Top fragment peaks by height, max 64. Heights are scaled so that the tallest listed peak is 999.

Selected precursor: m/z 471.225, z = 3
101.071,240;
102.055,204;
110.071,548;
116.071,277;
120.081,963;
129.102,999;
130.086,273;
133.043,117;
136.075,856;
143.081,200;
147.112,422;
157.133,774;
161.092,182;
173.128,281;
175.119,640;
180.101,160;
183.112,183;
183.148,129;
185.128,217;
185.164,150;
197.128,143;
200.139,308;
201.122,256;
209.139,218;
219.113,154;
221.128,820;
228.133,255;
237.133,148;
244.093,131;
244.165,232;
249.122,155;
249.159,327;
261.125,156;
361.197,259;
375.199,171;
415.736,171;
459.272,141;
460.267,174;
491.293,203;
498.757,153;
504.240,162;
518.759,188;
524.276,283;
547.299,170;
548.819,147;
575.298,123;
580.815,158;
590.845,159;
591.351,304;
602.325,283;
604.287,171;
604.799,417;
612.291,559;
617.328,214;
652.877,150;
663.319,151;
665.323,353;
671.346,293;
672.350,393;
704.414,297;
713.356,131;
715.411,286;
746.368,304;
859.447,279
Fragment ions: y1 (175.119); y2 (361.197); y3 (460.267); y4 (547.299); y9^2 (612.291); a2 (161.092); imm(E) (102.055); imm(F) (120.081)
Proposed peptide: STFREEDSVWR
Reliability: 0.99
Mods: none
Theoretical neutral mass: 1410.6528 Da
Cleavages seen: 5 of 10
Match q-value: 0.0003
Residues whose order the peaks leave open: S1-T2, F3-D7

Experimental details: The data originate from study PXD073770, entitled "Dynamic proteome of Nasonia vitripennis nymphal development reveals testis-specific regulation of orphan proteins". Sample organism: Nasonia vitripennis. Protease: trypsin. Run on Q Exactive HF.